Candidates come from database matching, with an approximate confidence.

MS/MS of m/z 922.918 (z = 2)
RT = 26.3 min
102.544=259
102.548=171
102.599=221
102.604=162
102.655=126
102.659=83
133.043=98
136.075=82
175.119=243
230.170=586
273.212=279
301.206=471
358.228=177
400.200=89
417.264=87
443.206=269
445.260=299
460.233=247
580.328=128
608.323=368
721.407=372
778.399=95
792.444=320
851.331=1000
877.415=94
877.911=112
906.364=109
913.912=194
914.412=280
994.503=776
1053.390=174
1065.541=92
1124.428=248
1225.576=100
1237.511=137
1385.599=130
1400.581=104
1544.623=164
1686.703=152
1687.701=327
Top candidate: (tmt)-AGSYLASDAC(cam)C(cam)PMGR
Probability: 0.99
Modifications: a TMT 6/10/11-plex tag on the N-terminus, carbamidomethylation on C10 and carbamidomethylation on C11
Theoretical neutral mass: 1843.8218 Da
Backbone bonds with an ion: 11 of 14
Precursor neutral mass: 1843.821 Da
Identified fragments: y1 (175.119), y4 (460.233), y7 (851.331), y9 (1053.390), y10 (1124.428), y11 (1237.511), y12 (1400.581), y14 (1544.623), b1 (301.206), b2 (358.228), b3 (445.260), b4 (608.323), b5 (721.407), b6 (792.444), b8 (994.503), b9 (1065.541), b10 (1225.576), b11 (1385.599), y4-NH3 (443.206), a1 (273.212), a3 (417.264), a4 (580.328), precursor-H2O^2 (913.912), precursor-NH3^2 (914.412), imm(C(cam)) (133.043), imm(Y) (136.075), cleaved tag (230.170)

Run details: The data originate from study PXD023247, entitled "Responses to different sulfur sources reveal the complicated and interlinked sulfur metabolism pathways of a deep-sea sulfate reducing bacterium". Organism: Oceanidesulfovibrio marinus. Recorded for this sample: run type: fraction series; strain: CS1; material: cells. The protease here was trypsin. Precursors were fragmented using HCD; instrument: Q Exactive Plus.